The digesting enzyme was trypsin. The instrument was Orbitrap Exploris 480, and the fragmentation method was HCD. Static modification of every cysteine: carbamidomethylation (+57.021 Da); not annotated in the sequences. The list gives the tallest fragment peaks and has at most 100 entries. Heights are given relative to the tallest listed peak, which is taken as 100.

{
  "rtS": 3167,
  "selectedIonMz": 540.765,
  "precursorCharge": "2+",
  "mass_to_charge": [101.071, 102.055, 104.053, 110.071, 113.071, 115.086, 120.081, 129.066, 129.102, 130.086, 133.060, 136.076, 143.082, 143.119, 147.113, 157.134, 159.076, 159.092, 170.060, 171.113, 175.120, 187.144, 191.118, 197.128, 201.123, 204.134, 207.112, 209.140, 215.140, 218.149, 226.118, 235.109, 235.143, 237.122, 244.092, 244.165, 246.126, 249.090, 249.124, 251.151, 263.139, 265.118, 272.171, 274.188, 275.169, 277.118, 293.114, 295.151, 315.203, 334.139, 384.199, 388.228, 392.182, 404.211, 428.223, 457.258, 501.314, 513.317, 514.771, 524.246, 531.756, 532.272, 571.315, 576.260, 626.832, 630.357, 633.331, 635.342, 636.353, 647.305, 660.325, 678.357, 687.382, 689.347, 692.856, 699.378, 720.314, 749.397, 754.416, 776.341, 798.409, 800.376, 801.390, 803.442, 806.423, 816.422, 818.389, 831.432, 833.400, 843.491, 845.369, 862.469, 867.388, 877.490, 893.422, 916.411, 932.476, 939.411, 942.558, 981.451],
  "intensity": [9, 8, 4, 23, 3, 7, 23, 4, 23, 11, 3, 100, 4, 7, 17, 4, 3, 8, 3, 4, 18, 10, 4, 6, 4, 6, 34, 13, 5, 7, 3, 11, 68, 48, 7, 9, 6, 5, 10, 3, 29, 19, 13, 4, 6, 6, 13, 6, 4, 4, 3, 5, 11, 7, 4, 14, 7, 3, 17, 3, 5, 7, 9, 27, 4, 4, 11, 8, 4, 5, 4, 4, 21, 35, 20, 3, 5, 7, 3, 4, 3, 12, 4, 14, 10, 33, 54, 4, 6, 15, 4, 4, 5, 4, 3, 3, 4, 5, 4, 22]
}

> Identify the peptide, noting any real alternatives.
1. VYELGDEAGK	0.99

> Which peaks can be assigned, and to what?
{"imm E": 102.06, "y1-H2O": 129.10, "y1-NH3": 130.09, "imm Y": 136.08, "y1": 147.11, "y2": 204.13, "a2": 235.14, "b2": 263.14, "y3": 275.17, "b3": 392.18, "y4": 404.21, "precursor-H2O++": 531.76, "y6": 576.26, "y7": 689.35, "y8-H2O": 800.38, "y8": 818.39, "b9-H2O": 916.41, "y9": 981.45}

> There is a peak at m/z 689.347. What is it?
Peak at m/z 689.347, assigned y7: the last 7 residues (LGDEAGK), charge 1+.